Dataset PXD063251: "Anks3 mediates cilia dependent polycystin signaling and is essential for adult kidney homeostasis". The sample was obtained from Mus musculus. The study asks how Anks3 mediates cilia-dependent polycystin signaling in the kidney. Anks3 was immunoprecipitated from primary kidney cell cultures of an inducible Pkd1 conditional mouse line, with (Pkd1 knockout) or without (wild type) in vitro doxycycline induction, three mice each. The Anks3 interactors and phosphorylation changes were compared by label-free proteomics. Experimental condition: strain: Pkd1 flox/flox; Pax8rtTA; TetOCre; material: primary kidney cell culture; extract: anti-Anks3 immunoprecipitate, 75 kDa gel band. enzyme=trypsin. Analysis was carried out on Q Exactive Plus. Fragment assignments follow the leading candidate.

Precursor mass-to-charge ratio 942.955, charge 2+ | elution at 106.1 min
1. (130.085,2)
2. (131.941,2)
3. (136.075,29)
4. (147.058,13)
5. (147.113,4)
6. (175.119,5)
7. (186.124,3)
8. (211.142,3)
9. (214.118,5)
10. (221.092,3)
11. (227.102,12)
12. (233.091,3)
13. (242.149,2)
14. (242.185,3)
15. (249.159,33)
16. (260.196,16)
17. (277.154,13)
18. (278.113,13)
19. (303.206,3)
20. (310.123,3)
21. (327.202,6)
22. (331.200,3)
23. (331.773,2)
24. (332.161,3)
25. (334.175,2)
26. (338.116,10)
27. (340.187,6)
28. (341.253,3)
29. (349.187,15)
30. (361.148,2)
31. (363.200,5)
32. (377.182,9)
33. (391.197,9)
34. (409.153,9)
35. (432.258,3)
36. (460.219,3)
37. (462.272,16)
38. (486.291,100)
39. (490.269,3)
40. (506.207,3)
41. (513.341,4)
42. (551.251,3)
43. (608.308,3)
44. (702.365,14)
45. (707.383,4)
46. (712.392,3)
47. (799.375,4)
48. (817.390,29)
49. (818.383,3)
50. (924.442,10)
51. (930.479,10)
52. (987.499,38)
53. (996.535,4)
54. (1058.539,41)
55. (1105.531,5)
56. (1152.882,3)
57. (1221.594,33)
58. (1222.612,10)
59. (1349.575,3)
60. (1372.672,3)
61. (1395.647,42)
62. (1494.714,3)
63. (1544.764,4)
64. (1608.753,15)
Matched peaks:
* 147.113 = y1
* 260.196 = y2
* 486.291 = y4
* 702.365 = y6
* 817.390 = y7
* 930.479 = y8
* 987.499 = y9
* 1058.539 = y10
* 1221.594 = y11
* 1395.647 = y12
* 1494.714 = y13
* 1608.753 = y15
* 277.154 = b2
* 334.175 = b3
* 391.197 = b4
* 490.269 = b5
* 130.085 = y1-NH3
* 242.185 = y2-H2O
* 799.375 = y7-H2O
* 249.159 = a2
* 363.200 = a4
* 462.272 = a5
* 214.118 = GGV internal
* 221.092 = YG internal
* 227.102 = PE internal
* 242.149 = AGI internal
* 278.113 = YGG internal
* 310.123 = C[Propionamide]Y-CO internal
* 338.116 = C[Propionamide]Y internal
* 340.187 = PEL internal
* 377.182 = YGGV internal
* 409.153 = C[Propionamide]YA internal
* 136.075 = Imm-Y
Proposed peptide: LYGGVC[Propionamide]YAGIDTDPELK, 90%
Formula: C84H129N19O28S | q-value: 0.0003 | Order not shown by the fragments: L1-Y2, T12-D13, P14-E15